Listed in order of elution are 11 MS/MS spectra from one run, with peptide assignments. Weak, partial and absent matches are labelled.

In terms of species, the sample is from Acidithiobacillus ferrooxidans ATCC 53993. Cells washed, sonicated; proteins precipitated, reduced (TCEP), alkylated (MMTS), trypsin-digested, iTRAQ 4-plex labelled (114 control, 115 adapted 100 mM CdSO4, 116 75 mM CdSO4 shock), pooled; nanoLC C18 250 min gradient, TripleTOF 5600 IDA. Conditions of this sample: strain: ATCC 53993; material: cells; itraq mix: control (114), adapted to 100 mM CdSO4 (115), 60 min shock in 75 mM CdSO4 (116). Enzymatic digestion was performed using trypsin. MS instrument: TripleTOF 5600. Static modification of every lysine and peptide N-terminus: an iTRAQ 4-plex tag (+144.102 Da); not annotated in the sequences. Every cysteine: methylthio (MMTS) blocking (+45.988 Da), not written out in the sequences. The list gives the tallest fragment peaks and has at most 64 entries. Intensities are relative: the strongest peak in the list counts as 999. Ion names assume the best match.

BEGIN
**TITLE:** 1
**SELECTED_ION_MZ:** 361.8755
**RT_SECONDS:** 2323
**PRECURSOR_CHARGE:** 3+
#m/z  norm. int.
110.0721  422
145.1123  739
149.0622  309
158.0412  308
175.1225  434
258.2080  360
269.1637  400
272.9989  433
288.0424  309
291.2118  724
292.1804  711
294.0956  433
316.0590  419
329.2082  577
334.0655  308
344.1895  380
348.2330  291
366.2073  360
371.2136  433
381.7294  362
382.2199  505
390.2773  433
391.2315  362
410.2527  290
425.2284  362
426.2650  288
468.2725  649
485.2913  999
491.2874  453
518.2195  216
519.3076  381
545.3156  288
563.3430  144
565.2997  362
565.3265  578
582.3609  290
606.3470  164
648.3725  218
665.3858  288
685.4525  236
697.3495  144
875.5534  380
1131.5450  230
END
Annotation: none
Top candidate: none found
Neutral mass: 1082.605 Da

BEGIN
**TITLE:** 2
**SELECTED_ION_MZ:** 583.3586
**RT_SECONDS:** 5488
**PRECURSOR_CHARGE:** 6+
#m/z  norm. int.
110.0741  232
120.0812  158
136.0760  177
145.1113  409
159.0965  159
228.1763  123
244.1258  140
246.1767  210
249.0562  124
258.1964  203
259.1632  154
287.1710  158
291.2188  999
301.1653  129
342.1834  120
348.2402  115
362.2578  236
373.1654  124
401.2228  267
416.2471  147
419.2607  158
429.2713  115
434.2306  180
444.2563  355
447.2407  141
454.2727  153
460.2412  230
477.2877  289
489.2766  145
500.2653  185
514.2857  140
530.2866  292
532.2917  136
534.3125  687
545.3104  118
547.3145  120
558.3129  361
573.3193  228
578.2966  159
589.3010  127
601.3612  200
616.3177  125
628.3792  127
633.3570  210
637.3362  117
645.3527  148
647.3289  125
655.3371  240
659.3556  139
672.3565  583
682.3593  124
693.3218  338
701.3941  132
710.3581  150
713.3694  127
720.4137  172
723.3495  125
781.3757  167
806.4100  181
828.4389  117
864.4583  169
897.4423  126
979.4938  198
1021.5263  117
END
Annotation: none
Top candidate: unidentified
Neutral mass: 3494.108 Da

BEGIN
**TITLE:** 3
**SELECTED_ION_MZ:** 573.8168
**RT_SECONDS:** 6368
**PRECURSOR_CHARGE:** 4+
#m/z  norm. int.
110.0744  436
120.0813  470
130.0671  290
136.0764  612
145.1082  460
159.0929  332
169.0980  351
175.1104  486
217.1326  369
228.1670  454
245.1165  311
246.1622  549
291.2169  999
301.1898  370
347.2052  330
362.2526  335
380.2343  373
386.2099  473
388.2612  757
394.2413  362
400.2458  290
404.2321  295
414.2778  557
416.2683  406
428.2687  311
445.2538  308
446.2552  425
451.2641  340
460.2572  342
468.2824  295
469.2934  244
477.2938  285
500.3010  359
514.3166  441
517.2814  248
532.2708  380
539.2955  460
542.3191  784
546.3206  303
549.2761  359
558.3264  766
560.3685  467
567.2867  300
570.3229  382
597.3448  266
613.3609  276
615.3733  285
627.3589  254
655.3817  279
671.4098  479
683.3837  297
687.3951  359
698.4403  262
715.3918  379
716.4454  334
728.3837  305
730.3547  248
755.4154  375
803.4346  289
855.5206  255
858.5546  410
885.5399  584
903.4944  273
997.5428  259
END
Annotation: none
Top candidate: unassigned
Neutral mass: 2291.238 Da

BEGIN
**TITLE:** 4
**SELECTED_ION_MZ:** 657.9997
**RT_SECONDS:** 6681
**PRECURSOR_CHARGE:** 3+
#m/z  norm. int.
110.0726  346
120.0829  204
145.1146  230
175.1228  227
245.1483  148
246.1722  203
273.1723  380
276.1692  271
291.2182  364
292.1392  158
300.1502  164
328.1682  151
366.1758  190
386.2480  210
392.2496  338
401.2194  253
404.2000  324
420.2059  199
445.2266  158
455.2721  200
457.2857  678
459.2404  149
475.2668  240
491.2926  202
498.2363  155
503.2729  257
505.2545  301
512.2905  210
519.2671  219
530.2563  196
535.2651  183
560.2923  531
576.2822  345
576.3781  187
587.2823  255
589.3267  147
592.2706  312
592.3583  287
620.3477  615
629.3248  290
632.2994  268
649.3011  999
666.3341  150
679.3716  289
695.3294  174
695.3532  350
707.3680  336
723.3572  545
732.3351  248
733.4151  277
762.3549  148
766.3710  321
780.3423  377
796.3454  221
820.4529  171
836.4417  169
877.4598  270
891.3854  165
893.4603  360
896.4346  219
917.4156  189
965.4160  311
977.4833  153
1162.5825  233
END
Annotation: none
Top candidate: none found
Neutral mass: 1970.977 Da

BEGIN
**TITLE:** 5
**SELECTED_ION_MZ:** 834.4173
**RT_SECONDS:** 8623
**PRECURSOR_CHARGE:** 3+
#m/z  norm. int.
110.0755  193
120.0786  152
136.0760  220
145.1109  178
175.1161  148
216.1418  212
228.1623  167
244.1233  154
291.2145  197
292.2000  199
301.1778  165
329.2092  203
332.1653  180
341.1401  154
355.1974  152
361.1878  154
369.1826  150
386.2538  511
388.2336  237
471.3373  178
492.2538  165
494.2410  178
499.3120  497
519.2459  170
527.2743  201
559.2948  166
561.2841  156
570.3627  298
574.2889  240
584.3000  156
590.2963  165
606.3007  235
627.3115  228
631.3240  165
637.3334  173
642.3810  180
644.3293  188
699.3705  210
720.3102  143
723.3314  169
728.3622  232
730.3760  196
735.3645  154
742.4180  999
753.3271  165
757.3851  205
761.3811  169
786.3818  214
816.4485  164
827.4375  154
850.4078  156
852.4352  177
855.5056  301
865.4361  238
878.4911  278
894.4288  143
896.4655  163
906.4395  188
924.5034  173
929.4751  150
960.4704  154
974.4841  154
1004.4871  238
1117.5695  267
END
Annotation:
742.4180	b7
386.2538	b3
855.5056	b8
570.3627	b5
1117.5695	b10
1004.4871	b9
136.0760	imm(Y)
216.1418	b1
Top candidate: ALGIAGDICIYTNHQHTIEEL
Estimated confidence: 0.25
Neutral mass: 2500.230 Da

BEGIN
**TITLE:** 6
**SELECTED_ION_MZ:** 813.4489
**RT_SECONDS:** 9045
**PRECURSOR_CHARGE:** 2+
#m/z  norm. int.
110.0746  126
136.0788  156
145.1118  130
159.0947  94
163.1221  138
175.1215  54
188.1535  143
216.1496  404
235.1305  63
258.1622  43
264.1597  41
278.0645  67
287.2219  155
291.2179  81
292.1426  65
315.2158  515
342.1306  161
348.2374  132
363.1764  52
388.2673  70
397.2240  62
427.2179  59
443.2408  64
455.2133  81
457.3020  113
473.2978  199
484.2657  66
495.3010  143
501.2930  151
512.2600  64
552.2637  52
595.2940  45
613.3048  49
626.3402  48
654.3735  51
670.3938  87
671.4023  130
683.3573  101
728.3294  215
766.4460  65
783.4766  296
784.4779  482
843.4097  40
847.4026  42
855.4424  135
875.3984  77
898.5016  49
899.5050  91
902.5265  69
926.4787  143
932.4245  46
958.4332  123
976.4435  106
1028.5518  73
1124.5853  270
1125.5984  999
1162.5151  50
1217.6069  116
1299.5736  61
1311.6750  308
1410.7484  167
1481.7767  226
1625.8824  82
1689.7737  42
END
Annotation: none
Top candidate: no confident match
Neutral mass: 1624.883 Da

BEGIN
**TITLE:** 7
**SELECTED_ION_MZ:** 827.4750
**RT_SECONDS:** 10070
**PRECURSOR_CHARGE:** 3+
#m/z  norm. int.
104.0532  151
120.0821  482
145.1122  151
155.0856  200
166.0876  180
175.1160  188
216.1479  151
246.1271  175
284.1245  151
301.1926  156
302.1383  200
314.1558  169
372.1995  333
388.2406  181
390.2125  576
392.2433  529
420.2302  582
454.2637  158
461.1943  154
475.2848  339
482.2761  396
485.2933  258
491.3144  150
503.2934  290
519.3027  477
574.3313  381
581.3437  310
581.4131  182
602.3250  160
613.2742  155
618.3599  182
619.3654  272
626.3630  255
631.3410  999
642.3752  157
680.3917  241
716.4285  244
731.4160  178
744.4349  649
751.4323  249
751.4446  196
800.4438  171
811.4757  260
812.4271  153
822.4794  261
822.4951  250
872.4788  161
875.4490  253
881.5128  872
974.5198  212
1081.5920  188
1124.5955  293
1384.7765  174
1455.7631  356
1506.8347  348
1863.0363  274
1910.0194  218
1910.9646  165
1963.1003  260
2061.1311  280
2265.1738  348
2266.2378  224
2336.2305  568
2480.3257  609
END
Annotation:
881.5128	y8
420.2302	b3
392.2433	a3
120.0821	imm(F)
519.3027	b4
1506.8347	y13
1124.5955	y10
2061.1311	y18
1863.0363	y16
974.5198	b8
175.1160	y1
618.3599	b5
800.4438	b13++
216.1479	b1
Top candidate: AGFVVLQDLLRQDAPSPQILR
Estimated confidence: 0.85
Modified residues: only the fixed ones; Cleavages seen: 8 of 20; Neutral mass: 2479.403 Da

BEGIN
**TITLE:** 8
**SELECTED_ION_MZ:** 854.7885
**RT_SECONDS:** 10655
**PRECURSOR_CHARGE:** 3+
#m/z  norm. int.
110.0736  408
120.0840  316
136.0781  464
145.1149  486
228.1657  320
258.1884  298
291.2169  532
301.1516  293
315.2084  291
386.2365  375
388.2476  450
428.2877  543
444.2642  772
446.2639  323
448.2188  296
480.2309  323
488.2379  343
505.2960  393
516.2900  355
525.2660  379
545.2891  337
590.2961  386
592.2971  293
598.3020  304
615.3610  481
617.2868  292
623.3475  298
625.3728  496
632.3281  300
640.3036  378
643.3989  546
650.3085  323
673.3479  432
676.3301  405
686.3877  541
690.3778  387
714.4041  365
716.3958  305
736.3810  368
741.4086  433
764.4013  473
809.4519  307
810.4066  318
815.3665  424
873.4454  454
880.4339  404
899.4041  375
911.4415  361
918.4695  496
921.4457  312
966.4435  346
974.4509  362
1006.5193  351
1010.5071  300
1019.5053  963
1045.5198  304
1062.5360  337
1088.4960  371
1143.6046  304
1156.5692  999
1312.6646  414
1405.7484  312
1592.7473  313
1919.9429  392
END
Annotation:
1156.5692	y10
1019.5053	y9
643.3989	b5
428.2877	b3
625.3728	b5-H2O
918.4695	y8
110.0736	imm(H)
676.3301	y6
258.1884	b1
315.2084	b2
Top candidate: LGISQPPLSQQIHTLEEMLGAR
Estimated confidence: 0.60
Neutral mass: 2561.344 Da

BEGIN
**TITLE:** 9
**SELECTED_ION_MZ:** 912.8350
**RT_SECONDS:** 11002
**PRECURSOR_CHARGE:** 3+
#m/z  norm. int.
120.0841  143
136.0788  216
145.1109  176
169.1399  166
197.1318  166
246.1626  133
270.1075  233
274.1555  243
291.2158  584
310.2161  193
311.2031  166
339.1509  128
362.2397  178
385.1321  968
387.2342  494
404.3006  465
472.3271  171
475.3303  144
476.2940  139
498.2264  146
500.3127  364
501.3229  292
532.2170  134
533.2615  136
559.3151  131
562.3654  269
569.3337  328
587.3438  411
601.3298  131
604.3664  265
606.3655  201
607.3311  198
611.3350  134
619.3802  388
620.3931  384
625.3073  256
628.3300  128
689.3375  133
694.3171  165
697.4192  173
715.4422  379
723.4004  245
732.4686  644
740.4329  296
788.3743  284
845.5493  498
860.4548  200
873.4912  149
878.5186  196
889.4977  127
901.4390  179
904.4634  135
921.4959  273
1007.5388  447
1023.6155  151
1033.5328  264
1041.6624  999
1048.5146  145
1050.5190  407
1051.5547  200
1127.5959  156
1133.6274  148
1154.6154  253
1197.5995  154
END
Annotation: none
Top candidate: no confident match
Neutral mass: 2735.483 Da

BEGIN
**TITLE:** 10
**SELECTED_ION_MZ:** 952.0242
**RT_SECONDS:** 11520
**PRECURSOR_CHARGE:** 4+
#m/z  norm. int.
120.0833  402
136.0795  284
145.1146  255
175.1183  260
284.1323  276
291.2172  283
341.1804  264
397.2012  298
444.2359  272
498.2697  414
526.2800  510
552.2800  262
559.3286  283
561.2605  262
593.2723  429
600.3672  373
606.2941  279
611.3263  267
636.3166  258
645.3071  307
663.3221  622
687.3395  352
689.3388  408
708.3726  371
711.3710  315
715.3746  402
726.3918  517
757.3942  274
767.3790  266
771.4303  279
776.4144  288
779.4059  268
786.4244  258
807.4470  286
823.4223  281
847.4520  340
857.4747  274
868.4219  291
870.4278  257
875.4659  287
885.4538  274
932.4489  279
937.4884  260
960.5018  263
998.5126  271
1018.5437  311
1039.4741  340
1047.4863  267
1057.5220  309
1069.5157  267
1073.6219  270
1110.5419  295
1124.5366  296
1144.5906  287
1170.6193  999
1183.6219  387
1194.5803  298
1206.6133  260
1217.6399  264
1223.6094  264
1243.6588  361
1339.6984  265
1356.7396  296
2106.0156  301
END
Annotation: none
Top candidate: unidentified
Neutral mass: 3804.068 Da

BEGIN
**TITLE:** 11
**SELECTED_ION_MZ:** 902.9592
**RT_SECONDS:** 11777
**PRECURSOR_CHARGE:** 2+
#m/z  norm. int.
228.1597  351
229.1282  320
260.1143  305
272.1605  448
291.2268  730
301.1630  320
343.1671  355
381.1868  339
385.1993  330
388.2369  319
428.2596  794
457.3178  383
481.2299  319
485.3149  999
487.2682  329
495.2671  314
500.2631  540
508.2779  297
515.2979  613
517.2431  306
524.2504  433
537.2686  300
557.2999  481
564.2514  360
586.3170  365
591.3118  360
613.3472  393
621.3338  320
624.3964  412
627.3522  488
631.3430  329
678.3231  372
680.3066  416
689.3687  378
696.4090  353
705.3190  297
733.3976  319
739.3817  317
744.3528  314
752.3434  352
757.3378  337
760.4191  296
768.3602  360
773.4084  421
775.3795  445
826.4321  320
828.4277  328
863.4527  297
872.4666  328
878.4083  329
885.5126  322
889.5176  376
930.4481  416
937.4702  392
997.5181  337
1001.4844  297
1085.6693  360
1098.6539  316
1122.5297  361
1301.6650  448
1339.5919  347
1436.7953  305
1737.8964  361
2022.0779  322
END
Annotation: none
Top candidate: no confident match
Neutral mass: 1803.904 Da